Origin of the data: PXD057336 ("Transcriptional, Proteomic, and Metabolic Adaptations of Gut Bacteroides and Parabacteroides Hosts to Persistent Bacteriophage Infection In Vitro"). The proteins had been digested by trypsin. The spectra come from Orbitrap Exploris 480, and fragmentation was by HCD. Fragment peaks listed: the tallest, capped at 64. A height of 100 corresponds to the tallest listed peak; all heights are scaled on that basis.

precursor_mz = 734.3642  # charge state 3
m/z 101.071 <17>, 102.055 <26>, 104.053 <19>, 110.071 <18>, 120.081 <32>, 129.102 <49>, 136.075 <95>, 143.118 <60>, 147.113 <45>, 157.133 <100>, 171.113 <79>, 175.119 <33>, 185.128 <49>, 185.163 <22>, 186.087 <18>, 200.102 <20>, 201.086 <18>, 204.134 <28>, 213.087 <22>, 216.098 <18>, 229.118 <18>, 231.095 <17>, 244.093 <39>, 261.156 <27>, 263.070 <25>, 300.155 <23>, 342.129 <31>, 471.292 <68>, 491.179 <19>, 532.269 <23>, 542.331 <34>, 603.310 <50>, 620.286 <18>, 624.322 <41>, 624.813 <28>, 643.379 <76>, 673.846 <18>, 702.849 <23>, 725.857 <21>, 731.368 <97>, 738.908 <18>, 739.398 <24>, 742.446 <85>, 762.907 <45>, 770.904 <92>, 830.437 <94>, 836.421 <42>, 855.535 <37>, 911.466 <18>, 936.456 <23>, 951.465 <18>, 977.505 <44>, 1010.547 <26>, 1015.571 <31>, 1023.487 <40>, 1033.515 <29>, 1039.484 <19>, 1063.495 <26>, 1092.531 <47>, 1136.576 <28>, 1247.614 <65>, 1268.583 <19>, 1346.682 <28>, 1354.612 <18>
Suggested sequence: VAETEMPM[Oxidation]LEDLHTIGTIGK - toss-up, 60%; else VAETEM[Oxidation]PMLEDLHTIGTIGK - long shot, 30%
Measured neutral mass: 2200.071 Da
Fragment annotation (best match): 770.904 = y14 2+, 171.113 = b2, 143.118 = a2, 129.102 = y1-H2O, 147.113 = y1, 836.421 = y15 2+, 204.134 = y2, 102.055 = imm E, 300.155 = b3, 104.053 = imm M, 951.465 = y17 2+, 110.071 = imm H, 738.908 = y14-CH4SO 2+